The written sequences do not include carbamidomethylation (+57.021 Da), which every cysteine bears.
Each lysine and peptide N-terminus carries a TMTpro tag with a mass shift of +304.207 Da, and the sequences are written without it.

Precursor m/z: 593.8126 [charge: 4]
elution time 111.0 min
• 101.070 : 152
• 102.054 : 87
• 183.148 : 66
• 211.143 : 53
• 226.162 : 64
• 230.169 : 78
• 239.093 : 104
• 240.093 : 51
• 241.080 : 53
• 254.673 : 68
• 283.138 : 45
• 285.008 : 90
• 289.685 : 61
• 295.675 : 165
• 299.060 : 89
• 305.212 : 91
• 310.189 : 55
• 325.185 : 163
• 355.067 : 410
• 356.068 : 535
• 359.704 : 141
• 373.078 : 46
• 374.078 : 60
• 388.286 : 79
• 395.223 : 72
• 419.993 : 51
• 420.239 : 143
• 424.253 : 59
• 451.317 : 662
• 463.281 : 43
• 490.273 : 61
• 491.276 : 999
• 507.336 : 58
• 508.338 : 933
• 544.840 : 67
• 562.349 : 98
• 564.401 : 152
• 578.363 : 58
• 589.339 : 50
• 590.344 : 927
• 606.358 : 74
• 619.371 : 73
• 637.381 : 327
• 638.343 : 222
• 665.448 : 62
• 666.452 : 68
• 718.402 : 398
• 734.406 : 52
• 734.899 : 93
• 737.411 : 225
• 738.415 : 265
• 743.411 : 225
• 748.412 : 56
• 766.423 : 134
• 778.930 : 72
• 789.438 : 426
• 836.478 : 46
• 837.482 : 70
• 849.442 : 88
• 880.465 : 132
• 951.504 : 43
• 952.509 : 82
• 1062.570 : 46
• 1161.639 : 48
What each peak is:
y1 +K: 451.32
y1^2+: 226.16
y2 +G: 508.34
y2^2+: 254.67
y3 +E: 637.38
y4 +E: 766.42
y5 +N: 880.47
b1 +D: 420.24
b2 +A: 491.28
b3 +V: 590.34
b4 +Q: 718.40
b5 +A: 789.44
y3-H2O: 619.37
y3-H2O^2+: 310.19
y4-H2O: 748.41
y7-H3PO4: 1062.57
y8-H3PO4: 1161.64
y9-H3PO4^2+: 638.34
y11-H3PO4^2+: 743.41
y12-H3PO4^2+: 778.93
a2: 463.28
a3: 562.35
internal PL-CO: 183.15
internal PL: 211.14
internal PLN: 325.19
internal PLNV: 424.25
immonium Q: 101.07
immonium E: 102.05
tag ion: 305.21
Match: DAVQAPLNVS[Phospho]LNEEGK - 0.99
Modified residues: phosphorylation on S10 | Precursor error: -2.9 ppm | Share of listed intensity explained: 65% | Bond coverage: 10 of 15 | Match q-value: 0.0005

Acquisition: The sample: fraction: 6. The peptides result from digestion with trypsin. Frag. method: HCD.